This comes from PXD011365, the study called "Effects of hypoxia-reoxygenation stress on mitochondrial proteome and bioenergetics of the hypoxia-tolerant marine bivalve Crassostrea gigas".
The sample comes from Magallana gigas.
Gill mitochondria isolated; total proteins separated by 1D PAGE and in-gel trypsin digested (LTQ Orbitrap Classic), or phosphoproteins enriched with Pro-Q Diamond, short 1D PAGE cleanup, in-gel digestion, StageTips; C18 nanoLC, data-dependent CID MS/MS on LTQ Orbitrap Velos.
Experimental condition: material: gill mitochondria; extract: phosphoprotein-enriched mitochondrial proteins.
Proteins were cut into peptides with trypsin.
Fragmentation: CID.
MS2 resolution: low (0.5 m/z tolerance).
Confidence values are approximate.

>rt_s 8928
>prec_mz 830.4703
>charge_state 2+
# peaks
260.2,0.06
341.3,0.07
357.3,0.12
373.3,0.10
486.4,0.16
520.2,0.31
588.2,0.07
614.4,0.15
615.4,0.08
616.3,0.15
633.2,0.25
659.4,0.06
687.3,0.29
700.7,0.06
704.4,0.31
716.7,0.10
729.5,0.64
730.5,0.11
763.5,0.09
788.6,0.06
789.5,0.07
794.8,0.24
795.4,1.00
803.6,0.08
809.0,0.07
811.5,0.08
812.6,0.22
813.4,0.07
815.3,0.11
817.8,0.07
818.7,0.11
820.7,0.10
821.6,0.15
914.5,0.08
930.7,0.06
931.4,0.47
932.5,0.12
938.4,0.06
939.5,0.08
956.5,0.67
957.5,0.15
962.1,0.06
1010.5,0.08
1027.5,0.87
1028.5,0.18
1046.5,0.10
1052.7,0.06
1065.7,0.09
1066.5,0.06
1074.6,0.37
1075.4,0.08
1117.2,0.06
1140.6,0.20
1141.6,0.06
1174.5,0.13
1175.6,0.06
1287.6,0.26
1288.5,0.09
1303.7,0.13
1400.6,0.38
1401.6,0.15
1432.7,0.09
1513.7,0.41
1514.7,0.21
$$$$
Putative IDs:
* [Carbamidomethyl]-GLEYLAQVDQLLIK | leaning, 70%
Neutral mass: 1658.926 Da
Fragment assignments: 260.2 (y2); 357.3 (b3); 373.3 (y3); 486.4 (y4); 520.2 (b4); 614.4 (y5); 633.2 (b5); 687.3 (b6-NH3); 704.4 (b6); 729.5 (y6); 730.5 (y6 isotope); 811.5 (y7-NH3); 815.3 (b7-NH3); 821.6 (p-H2O 2+); 914.5 (b8-NH3); 931.4 (b8); 932.5 (b8 isotope); 938.4 (y8-H2O); 939.5 (y8-NH3); 956.5 (y8); 957.5 (y8 isotope); 1010.5 (y9-NH3); 1027.5 (y9); 1028.5 (y9 isotope); 1046.5 (b9); 1140.6 (y10); 1141.6 (y10 isotope); 1174.5 (b10); 1175.6 (b10 isotope); 1287.6 (b11); 1288.5 (b11 isotope); 1303.7 (y11); 1400.6 (b12); 1401.6 (b12 isotope); 1432.7 (y12); 1513.7 (b13); 1514.7 (b13 isotope)